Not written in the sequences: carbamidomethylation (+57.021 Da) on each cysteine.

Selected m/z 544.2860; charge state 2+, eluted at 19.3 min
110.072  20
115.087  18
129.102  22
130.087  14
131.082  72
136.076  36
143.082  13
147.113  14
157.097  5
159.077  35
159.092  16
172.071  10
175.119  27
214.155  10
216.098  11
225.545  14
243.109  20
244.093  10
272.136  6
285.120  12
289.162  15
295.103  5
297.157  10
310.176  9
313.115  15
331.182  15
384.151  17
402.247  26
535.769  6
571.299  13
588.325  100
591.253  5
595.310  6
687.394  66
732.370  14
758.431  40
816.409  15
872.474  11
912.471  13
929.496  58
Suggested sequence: SAGNAVWLNR (confident)
Mods: none
Formula: C47H74N16O14
Error: +0.4 ppm
Explained intensity: 68%
Backbone bonds with an ion: 8 of 9
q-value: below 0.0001
Protein match: Tyrosine--tRNA ligase, mitochondrial (Yars2, Q8BYL4)
Residues: 280-289
Taxon: Mus musculus
Neutral mass: 1086.557 Da
What each peak is:
110.072  20 none
115.087  18 none
129.102  22 none
130.087  14 none
131.082  72 a2+
136.076  36 none
143.082  13 none
147.113  14 none
157.097  5 none
159.077  35 b2+
159.092  16 imm W
172.071  10 int. GN
175.119  27 y1+
214.155  10 none
216.098  11 b3+
225.545  14 none
243.109  20 int. AGN
244.093  10 none
272.136  6 y2-NH3+
285.120  12 none
289.162  15 y2+
295.103  5 none
297.157  10 none
310.176  9 none
313.115  15 b4-NH3+
331.182  15 none
384.151  17 b5-NH3+
402.247  26 y3+
535.769  6 p-NH3++
571.299  13 y4-NH3+
588.325  100 y4+
591.253  5 none
595.310  6 none
687.394  66 y5+
732.370  14 none
758.431  40 y6+
816.409  15 none
872.474  11 y7+
912.471  13 y8-NH3+
929.496  58 y8+

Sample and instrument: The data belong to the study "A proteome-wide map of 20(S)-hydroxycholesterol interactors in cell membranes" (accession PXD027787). Source organism: Mus musculus. Sample conditions: strain: NIH3T3; material: cell lysate; extract: biotinylated 20(S)-hydroxycholesterol probe pulldown. The enzyme used for digestion was trypsin. Tandem mass spectra were obtained by HCD.